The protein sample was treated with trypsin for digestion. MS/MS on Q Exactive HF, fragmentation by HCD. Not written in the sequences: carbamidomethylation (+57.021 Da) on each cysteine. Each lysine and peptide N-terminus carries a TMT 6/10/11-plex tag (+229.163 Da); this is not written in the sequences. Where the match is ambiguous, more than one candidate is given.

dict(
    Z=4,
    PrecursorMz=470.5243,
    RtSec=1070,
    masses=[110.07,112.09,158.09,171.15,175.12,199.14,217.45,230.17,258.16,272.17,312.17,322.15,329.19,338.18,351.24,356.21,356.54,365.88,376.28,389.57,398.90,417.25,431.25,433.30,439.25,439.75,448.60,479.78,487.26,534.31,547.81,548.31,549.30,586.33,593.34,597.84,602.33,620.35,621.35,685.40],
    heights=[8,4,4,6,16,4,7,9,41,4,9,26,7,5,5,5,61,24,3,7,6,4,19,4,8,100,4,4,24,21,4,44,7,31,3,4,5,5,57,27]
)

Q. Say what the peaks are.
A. 175.12: y(1) +R; 329.19: y(3) +PG; 487.26: y(5) +GT; 586.33: y(6) +V; 685.40: y(7) +V; 351.24: b(2)²⁺ +KN; 431.25: b(3)²⁺ +C; 479.78: b(4)²⁺ +P; 548.31: b(5)²⁺ +H; 365.88: b(5)³⁺; 597.84: b(6)²⁺ +V; 398.90: b(6)³⁺; 158.09: y(1)-NH3; 312.17: y(3)-NH3; 110.07: Imm-H; 112.09: Imm-R-NH3; 230.17: whole tag

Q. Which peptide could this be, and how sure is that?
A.
1. KNCPHVVVGTPGR | almost certain